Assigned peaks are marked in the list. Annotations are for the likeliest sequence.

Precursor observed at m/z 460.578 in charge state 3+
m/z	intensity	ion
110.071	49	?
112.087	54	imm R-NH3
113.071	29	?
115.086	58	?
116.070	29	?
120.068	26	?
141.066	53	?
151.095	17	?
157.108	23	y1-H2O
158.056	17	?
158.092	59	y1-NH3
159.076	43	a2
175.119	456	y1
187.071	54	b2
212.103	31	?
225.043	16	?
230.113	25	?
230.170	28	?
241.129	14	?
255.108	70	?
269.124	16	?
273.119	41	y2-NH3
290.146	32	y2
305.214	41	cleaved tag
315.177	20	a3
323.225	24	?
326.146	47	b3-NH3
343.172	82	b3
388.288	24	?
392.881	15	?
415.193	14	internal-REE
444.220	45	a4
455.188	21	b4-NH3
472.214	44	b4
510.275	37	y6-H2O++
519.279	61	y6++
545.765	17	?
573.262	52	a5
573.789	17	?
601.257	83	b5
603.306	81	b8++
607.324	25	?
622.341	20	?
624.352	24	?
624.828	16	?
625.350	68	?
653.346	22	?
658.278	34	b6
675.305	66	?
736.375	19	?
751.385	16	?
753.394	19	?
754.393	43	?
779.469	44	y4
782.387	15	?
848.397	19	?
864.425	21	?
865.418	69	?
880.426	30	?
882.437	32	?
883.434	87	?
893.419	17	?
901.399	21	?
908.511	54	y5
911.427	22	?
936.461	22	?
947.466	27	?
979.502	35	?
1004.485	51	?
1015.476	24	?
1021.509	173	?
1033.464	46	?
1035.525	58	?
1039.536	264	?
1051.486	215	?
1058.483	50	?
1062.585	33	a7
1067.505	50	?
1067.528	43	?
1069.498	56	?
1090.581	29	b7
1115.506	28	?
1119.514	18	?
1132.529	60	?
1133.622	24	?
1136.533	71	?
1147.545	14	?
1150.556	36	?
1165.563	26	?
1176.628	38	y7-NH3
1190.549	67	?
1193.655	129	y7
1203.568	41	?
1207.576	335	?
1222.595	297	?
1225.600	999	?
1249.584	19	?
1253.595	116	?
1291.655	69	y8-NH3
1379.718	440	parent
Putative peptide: ADREEGK[+304.2071]DR
Match confidence: 0.99
Modifications: a TMTpro tag on K7
Elemental formula: C49[13C]7H95N17[15N]2O21
Theoretical neutral mass: 1378.7125 Da
Backbone bonds with an ion: 7 of 8
Protein's organism: Mus musculus
Stretches of unproven order: A1-D2

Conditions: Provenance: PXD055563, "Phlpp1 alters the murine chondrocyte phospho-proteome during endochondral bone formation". This one is from Mus musculus. The sample: material: chondrocytes; extract: total protein (unenriched); fraction: 03. The protease here was trypsin. Spectra were acquired on Orbitrap Fusion Lumos.